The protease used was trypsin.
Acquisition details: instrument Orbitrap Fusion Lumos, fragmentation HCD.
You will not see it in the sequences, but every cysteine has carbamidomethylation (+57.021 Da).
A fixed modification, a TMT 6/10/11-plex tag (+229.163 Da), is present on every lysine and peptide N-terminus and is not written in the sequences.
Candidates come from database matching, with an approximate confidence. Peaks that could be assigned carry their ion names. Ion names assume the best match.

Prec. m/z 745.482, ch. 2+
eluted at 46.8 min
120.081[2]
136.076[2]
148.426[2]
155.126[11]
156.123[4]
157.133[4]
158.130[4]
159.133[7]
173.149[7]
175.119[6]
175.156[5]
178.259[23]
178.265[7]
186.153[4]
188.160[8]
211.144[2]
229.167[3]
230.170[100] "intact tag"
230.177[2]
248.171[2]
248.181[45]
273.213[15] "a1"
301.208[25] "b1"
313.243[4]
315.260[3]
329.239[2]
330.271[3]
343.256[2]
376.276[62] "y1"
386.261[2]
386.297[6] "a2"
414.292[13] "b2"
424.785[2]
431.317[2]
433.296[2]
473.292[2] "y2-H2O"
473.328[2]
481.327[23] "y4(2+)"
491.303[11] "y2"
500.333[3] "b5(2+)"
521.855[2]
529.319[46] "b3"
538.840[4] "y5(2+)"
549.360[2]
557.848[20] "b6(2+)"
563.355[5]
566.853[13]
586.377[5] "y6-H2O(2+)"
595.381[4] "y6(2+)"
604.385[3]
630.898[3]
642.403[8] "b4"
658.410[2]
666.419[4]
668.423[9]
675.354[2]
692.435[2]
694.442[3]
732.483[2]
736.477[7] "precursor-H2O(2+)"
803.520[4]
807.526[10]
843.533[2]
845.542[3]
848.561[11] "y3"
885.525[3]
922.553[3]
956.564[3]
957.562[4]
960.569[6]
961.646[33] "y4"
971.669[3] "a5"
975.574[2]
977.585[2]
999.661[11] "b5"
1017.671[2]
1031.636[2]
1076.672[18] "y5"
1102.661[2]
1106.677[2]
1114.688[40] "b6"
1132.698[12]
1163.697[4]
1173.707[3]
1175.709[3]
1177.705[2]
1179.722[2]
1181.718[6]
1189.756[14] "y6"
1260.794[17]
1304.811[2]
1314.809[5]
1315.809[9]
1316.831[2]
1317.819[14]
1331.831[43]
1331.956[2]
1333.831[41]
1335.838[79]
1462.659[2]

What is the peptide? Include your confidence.
AIDLKDK
Match confidence: secure
Competing matches: -

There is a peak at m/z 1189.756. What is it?
That's y6 at m/z 1189.756, in other words the last 6 residues (IDLKDK), charge 1+.

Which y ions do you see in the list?
y1, y2, y3, y4, y5 and y6.

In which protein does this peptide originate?
60 kDa heat shock protein, mitochondrial (HSPD1, P18687), residues 83 to 89 (other genes whose proteins hold it: 2).

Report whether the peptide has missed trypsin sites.
1 found, after K5.